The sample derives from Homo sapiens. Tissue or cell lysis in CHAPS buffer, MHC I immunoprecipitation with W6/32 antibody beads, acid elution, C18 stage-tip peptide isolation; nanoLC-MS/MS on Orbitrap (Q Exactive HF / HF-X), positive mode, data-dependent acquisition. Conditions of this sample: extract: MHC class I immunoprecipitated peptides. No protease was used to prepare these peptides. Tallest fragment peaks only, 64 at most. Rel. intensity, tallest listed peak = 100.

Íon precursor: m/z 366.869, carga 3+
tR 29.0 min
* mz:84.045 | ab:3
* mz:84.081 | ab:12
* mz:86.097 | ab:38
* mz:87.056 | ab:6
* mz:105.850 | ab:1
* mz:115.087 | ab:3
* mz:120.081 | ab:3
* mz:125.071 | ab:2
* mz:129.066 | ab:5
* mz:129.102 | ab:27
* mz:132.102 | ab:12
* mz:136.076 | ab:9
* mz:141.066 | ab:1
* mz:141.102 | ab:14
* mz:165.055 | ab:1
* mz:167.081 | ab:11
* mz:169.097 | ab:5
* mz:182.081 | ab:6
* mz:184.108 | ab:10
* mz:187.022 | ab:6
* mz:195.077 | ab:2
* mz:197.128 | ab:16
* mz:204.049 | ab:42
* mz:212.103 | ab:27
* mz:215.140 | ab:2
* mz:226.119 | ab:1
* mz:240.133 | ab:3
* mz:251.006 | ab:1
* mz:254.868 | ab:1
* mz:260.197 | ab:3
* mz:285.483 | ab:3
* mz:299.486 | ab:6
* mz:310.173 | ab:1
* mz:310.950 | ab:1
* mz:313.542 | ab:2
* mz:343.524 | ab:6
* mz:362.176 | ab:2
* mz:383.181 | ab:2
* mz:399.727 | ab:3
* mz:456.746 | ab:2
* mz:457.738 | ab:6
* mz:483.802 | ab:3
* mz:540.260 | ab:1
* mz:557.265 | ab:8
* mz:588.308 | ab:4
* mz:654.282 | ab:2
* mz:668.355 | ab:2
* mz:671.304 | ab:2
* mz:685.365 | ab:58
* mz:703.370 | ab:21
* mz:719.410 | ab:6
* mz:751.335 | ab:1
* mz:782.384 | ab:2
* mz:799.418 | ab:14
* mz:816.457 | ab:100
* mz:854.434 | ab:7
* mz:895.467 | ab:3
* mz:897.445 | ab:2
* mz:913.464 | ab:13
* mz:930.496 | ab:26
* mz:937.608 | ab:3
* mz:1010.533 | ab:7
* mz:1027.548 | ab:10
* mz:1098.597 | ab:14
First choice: APNPSRSEKL, confident
Elemental formula: C46H79N15O16
Explained intensity: 59%
Protein: Coiled-coil domain-containing protein 18 (CCDC18, Q5T9S5)
Position in protein: 55-64
Residues whose order the peaks leave open: S5-E8
Marked peaks:
816.457,y7
685.365,internal-PSRSEK
86.097,imm. L/I
212.103,internal-PN
930.496,y8
141.102,a2
913.464,y8-NH3
84.081,imm. K-NH3
132.102,y1
184.108,internal-PN-CO
1027.548,y9
557.265,internal-PSRSE
1010.533,y9-NH3
87.056,imm. N
719.410,y6
169.097,b2
84.045,imm. E-H2O
399.727,y7-H2O²⁺
260.197,y2
362.176,b4-H2O
456.746,y8-H2O²⁺